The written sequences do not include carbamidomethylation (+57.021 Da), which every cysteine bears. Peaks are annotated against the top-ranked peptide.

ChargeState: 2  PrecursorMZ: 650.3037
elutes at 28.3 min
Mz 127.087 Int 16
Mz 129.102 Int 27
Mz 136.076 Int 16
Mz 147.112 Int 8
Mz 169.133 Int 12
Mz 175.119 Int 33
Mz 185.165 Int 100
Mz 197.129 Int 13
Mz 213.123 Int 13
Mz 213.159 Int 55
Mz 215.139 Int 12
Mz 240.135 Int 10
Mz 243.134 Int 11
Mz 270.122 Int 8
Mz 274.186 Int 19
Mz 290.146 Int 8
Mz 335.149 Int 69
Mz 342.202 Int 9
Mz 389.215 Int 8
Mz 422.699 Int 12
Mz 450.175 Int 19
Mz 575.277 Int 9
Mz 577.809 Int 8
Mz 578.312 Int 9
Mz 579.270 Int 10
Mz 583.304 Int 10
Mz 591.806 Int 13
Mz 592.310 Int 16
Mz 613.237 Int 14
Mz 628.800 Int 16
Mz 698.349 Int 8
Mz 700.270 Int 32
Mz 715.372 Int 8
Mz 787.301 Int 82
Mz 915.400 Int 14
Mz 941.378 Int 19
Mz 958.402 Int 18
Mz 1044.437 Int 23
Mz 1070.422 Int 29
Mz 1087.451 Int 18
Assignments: 175.119: y1 +R, 335.149: y2 +C, 450.175: y3 +D, 613.237: y4 +Y, 700.270: y5 +S, 787.301: y6 +S, 958.402: y7 +K[Carbamyl], 1087.451: y8 +E, 213.159: b2 +VL, 342.202: b3 +E, 941.378: y7-NH3, 1070.422: y8-NH3, 583.304: b5-NH3, 185.165: a2, 215.139: int(LE-CO), 243.134: int(LE), 136.076: immonium Y
Leading candidate: VLEK[Carbamyl]SSYDCR 0.90
Chemical formula: C53H86N16O20S; Calculated mass: 1298.5925 Da; Matched intensity: 65%; Backbone bonds with an ion: 8 of 9; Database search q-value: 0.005; Source protein: Filensin (BFSP1, Q12934); Protein positions: 284-293; Organism: Homo sapiens; Measured neutral mass: 1298.593 Da; Stretches of unproven order: V1-L2

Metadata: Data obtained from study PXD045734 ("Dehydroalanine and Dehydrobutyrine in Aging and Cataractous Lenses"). Sampled organism(s): Homo sapiens. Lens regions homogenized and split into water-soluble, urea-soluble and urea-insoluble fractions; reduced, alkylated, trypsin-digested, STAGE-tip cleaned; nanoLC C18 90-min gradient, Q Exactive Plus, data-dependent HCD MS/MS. Recorded for this sample: material: lens fiber cells; extract: urea-insoluble fraction; lens region: inner nucleus. For digestion, trypsin was used. The fragmentation method was HCD.